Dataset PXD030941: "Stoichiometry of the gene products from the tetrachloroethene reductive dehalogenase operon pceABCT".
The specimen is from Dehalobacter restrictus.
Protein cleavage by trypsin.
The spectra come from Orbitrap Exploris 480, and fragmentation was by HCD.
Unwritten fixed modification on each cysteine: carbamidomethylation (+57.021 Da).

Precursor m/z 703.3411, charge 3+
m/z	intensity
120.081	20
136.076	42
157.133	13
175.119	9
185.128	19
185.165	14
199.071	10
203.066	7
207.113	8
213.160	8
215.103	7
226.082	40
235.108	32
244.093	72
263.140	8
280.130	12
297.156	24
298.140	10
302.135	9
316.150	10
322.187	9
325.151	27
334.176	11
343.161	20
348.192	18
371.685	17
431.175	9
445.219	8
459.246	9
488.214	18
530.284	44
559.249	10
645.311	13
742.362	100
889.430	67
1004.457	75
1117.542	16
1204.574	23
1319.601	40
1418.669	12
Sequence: ENVYALVDSIDFPDAHFR
Estimated confidence: high, 99%
Other candidates: nothing close
PTMs: none
Error: +0.2 ppm
Matched intensity: 95%
Backbone bonds with an ion: 14 of 17
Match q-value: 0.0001
Protein's organism: Dehalobacter restrictus
Observed mass: 2107.001 Da
Fragment assignments: 175.119 y1, 322.187 y2, 459.246 y3, 530.284 y4, 645.311 y5, 742.362 y6, 371.685 y6++, 889.430 y7, 445.219 y7++, 1004.457 y8, 1117.542 y9, 1204.574 y10, 1319.601 y11, 1418.669 y12, 244.093 b2, 343.161 b3, 226.082 b2-H2O, 325.151 b3-H2O, 488.214 b4-H2O, 559.249 b5-H2O, 157.133 internal AL-CO, 185.128 internal AL, 185.165 internal LV-CO, 203.066 internal DS, 207.113 internal YA-CO, 213.160 internal LV, 215.103 internal VD, 235.108 internal YA, 263.140 internal VY, 298.140 internal DSI-H2O, 302.135 internal VDS, 316.150 internal DSI, 334.176 internal VYA, 348.192 internal YAL, 431.175 internal DSID, 120.081 imm F, 136.076 imm Y